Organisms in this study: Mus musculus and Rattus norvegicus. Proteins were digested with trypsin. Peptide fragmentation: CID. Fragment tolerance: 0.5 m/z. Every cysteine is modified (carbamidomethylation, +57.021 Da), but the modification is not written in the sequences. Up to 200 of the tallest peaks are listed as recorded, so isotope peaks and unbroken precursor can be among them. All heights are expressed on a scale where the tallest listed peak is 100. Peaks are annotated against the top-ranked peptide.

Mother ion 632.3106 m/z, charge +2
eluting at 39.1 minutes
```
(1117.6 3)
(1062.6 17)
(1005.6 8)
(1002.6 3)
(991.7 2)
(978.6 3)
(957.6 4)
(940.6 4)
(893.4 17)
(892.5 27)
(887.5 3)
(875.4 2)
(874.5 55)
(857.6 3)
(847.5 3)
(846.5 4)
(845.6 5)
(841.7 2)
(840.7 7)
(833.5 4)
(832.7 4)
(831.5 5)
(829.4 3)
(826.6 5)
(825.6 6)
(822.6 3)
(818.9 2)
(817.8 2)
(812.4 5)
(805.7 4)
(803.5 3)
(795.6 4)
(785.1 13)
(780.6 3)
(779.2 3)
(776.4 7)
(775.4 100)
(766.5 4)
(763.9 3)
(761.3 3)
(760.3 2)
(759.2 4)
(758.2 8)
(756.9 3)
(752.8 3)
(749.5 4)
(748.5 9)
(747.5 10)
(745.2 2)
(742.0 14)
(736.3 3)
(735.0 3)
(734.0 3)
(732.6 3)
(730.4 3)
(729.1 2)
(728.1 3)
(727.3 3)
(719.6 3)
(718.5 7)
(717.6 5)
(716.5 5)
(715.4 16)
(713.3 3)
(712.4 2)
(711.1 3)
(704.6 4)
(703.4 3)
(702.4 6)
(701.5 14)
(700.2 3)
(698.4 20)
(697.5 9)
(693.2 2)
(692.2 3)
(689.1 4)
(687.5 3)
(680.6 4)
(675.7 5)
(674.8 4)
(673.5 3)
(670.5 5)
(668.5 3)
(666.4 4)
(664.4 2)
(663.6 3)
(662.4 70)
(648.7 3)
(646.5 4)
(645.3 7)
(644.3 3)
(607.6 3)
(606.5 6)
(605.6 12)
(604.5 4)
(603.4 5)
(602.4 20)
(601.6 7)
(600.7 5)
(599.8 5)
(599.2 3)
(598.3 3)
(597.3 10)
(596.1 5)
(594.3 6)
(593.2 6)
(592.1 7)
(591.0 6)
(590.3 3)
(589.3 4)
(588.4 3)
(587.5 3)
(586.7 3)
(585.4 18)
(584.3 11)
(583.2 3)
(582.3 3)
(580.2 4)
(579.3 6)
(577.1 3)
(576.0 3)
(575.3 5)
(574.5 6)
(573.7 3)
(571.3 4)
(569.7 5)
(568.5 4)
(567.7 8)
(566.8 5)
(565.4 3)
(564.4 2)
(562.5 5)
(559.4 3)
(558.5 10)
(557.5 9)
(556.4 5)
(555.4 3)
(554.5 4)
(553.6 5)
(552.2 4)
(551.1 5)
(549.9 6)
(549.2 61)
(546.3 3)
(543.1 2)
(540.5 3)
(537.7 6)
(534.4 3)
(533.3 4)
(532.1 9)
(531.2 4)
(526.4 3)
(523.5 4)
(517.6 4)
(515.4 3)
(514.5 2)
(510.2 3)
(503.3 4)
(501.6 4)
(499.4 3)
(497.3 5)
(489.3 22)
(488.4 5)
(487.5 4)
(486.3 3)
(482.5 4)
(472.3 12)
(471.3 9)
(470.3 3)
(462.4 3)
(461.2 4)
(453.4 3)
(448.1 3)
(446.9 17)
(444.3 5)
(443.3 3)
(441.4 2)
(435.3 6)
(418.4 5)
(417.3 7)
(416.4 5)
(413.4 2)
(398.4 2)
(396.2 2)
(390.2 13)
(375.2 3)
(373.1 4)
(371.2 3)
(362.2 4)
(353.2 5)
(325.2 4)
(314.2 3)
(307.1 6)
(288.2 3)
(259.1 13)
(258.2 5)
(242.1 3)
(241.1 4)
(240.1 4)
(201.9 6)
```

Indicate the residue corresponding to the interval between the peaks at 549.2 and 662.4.
The observed gap, 113.2, agrees with the residue mass of leucine or isoleucine (L/I), 113.1.

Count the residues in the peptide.
It contains 11 residues.

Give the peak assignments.
y3+ +QCK at 435.3, y4+ +N at 549.2, y5+ +L at 662.4, y6+ +I at 775.4, y7+ +V at 874.5, y9+ +GM at 1062.6, b3+ +NSG at 259.1, b4+ +M at 390.2, b5+ +V at 489.3, b6+ +I at 602.4, b7+ +L at 715.4, b8+ +N at 829.4, b9+ +Q at 957.6, b10+ +C at 1117.6, b4-NH3+ at 373.1, b5-H2O+ at 471.3, b5-NH3+ at 472.3, b6-H2O+ at 584.3, b6-NH3+ at 585.4, b7-H2O+ at 697.5, b7-NH3+ at 698.4, b8-NH3+ at 812.4, a4+ at 362.2, y9++ or y4-NH3+ at 532.1, b6+ M+1 at 603.4, b7+ M+1 at 716.5, y6+ M+1 at 776.4, y7+ M+1 at 875.4

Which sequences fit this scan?
NSGMVILNQCK
Confidence: very strong
Lower-ranked matches: none close

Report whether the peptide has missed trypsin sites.
There are none.

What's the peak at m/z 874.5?
At m/z 874.5 the ion is y7+, which denotes the last 7 residues (VILNQCK), charge 1+.

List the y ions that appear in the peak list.
y3, y4, y5, y6, y7 and y9.

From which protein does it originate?
Copine-4 (Cpne4, Q8BLR2, Mus musculus), residues 279 to 289; the same sequence is also encoded elsewhere (other genes: 1).